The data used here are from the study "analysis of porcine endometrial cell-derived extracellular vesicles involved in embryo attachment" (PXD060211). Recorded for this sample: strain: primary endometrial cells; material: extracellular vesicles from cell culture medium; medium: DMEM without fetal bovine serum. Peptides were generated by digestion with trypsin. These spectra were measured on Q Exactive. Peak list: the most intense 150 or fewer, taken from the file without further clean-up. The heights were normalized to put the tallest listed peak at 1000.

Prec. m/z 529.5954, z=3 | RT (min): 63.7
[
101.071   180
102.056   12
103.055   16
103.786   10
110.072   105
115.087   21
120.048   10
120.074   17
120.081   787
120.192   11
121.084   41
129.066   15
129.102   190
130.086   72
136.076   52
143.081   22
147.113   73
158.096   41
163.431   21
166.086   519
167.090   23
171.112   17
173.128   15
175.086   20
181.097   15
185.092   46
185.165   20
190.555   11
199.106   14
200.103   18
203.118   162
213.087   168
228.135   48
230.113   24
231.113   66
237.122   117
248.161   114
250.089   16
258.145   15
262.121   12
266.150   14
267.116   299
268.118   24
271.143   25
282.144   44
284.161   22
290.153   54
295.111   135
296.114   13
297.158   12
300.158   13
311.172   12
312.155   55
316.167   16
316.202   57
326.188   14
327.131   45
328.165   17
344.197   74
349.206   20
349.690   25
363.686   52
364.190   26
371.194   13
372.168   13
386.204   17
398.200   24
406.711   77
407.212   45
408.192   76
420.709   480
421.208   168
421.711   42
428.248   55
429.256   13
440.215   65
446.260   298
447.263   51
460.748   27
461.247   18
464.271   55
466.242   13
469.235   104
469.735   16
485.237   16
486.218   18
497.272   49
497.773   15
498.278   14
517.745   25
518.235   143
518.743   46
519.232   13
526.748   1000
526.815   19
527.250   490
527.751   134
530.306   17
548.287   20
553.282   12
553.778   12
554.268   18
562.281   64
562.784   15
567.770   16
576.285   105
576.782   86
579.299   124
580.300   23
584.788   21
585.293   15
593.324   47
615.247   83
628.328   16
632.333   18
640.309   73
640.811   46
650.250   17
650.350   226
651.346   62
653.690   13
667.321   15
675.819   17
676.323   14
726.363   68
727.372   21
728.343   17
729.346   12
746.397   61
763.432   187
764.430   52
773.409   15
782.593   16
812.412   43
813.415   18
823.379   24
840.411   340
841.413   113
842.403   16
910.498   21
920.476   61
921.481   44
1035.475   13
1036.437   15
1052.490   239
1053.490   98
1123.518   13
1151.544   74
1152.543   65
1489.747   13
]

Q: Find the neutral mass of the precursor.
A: Neutral mass = 3 × (m/z − 1.00728) = 1585.764 Da.

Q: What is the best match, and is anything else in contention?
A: RLGHDFNPDVQAAF
Confidence: secure, 99%
Close rivals: none in contention

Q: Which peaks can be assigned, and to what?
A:
166.086 y1 +F
237.122 y2 +A
464.271 b4
579.299 b5 +D
290.153 b5++
726.363 b6 +F
363.686 b6++
840.411 b7 +N
420.709 b7++
469.235 b8++ +P
1052.490 b9 +D
526.748 b9++
576.285 b10++ +V
640.309 b11++ +Q
446.260 b4-H2O
823.379 b7-NH3
517.745 b9-H2O++
518.235 b9-NH3++
567.770 b10-NH3++
667.321 b12-NH3++
812.412 a7
115.087 internal AA-CO
143.081 internal AA
171.112 internal LG
185.092 internal PD-CO
200.103 internal QA
213.087 internal PD
228.135 internal VQ
312.155 internal PDV
327.131 internal NPD
440.215 internal PDVQ
101.071 imm(Q)
110.072 imm(H)
120.081 imm(F)
121.084 imm(F) M+1
167.090 y1 M+1
364.190 b6++ M+1
421.208 b7++ M+1
421.711 b7++ M+2
447.263 b4-H2O M+1
469.735 b8++ M+1
527.250 b9++ M+1
527.751 b9++ M+2
576.782 b10++ M+1
580.300 b5 M+1
640.811 b11++ M+1
727.372 b6 M+1
813.415 a7 M+1
841.413 b7 M+1
1053.490 b9 M+1

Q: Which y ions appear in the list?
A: y1 and y2.

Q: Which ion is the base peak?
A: m/z 526.748 corresponds to b9++, i.e. the first 9 residues (RLGHDFNPD), charge 2+.